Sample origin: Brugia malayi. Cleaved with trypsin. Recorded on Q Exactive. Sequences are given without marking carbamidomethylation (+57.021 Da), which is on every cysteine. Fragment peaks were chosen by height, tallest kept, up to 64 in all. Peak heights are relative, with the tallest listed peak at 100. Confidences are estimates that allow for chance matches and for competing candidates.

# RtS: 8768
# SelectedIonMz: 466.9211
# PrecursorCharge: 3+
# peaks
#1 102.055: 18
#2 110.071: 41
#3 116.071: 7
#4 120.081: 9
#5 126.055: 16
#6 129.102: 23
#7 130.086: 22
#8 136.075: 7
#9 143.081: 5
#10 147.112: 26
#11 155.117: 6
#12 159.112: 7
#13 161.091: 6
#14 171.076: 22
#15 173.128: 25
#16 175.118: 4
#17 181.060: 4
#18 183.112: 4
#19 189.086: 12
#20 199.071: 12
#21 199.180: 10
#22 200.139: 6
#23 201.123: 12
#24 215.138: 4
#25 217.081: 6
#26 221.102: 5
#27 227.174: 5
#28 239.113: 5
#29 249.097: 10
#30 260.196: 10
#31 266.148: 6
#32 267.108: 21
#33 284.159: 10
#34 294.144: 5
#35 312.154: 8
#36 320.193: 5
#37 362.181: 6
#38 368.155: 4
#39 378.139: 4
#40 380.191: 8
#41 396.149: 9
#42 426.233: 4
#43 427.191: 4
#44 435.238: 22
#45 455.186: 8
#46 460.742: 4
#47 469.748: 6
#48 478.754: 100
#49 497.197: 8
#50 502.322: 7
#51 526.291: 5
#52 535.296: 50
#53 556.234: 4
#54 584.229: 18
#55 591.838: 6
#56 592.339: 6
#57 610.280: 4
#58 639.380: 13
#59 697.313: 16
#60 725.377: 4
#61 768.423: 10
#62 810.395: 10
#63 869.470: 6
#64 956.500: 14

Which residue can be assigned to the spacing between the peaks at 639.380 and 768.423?
The difference is 129.043, which corresponds to glutamate (E), residue mass 129.043.

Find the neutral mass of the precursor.
That works out to 1397.741 Da: (m/z − 1.00728) × 3.

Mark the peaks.
mz,ion
147.112,y1 +K
260.196,y2 +L
502.322,y4 +EI
639.380,y5 +H
320.193,y5++
768.423,y6 +E
869.470,y7 +T
435.238,y7++
956.500,y8 +S
478.754,y8++
535.296,y9++ +L
591.838,y10++ +I
217.081,b2 +ES
129.102,y1-H2O
130.086,y1-NH3
426.233,y7-H2O++
469.748,y8-H2O++
526.291,y9-H2O++
199.071,b2-H2O
312.154,b3-H2O
102.055,a1
189.086,a2
173.128,internal SI-CO
183.112,internal SI-H2O
199.180,internal IL-CO
201.123,internal SI
227.174,internal IL
239.113,internal EH-CO
249.097,internal EH-H2O
267.108,internal EH
362.181,internal HEI-H2O
368.155,internal TEH
378.139,internal EHE-H2O
380.191,internal HEI
396.149,internal EHE
455.186,internal STEH
497.197,internal TEHE
110.071,immonium H
592.339,y10++ iso1

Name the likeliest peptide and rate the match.
ESILSTEHEILK 0.99